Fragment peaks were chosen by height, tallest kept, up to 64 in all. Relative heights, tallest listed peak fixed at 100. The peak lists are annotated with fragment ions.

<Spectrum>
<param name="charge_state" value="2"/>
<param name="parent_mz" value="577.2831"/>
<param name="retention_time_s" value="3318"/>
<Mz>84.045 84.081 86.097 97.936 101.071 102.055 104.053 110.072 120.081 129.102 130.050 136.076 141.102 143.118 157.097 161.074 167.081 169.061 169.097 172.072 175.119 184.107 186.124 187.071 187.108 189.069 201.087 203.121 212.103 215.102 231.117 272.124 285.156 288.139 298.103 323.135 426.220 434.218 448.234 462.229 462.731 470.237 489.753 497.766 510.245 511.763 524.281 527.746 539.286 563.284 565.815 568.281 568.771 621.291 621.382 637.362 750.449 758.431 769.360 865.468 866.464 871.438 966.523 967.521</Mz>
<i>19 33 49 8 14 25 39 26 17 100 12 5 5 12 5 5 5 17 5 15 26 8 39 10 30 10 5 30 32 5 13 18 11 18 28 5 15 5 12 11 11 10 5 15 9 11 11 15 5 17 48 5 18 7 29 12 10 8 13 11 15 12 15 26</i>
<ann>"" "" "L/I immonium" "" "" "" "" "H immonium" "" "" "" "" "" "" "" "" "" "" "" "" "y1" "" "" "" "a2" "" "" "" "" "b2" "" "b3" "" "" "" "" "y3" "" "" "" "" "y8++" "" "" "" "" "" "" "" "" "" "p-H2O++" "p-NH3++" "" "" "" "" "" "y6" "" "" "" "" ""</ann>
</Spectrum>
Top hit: DVGIDLDHNR
Posterior probability: 0.98
Modifications: none | Molecular formula: C47H76N16O18 | Precursor error: -0.6 ppm | Intensity explained: 20% | Bond coverage: 5 of 9 | Protein: Structural maintenance of chromosomes protein (NEMVEDRAFT_v1g106520, A7S6N1) | Position in protein: 147-156 | Organism: Nematostella vectensis | Observed mass: 1152.552 Da | Order taken from the database: D1-V2, D5-D7, H8-N9

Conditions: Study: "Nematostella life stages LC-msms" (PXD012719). The sample is from Nematostella vectensis. Proteolysis: trypsin. Fragmentation by HCD; spectra measured on Q Exactive.